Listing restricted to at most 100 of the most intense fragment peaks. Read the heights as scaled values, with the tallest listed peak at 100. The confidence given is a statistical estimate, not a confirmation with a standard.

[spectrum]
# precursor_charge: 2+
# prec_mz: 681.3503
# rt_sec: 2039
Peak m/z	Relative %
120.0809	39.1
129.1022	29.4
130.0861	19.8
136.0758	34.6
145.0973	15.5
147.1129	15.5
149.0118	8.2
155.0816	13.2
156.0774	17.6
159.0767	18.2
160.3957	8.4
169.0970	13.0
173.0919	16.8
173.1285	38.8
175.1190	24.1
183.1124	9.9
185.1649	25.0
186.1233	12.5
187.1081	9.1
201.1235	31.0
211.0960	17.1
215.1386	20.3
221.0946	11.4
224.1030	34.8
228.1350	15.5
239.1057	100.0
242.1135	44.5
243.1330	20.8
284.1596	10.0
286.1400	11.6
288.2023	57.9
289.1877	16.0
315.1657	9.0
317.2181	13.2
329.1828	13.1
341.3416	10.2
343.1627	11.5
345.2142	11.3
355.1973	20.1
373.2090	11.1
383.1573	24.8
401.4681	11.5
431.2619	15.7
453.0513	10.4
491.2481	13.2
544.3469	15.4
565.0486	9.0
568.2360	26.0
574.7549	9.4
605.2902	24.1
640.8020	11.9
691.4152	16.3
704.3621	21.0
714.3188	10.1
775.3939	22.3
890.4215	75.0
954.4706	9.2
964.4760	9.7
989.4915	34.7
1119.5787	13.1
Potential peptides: {"ATSLVDAVNSDAAK": 0.99}
Mods: none; Molecular formula: C56H96N16O23; Matched intensity: 36%; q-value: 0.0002; Source protein: Tyrosine-protein kinase ABL1 (ABL1, P00519); Protein positions: 934-947; Taxon: Homo sapiens; Neutral mass: 1360.686 Da
Peak assignments:
m/z 147.1129: y1
m/z 289.1877: y3
m/z 491.2481: y5
m/z 605.2902: y6
m/z 704.3621: y7
m/z 775.3939: y8
m/z 890.4215: y9
m/z 989.4915: y10
m/z 173.0919: b2
m/z 373.2090: b4
m/z 129.1022: y1-H2O
m/z 130.0861: y1-NH3
m/z 201.1235: y2-NH3
m/z 155.0816: b2-H2O
m/z 242.1135: b3-H2O
m/z 355.1973: b4-H2O
m/z 145.0973: a2
m/z 345.2142: a4
m/z 286.1400: internal VDA

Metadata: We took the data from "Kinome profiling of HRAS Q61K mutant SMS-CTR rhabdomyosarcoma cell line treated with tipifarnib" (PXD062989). Source species: Homo sapiens. Sample conditions: strain: SMS-CTR; material: rhabdomyosarcoma cell line; genotype: HRAS Q61K mutant; extract: multiplexed kinase inhibitor bead enrichment. Digestion protease: trypsin. Precursors were fragmented using HCD; instrument: Q Exactive HF.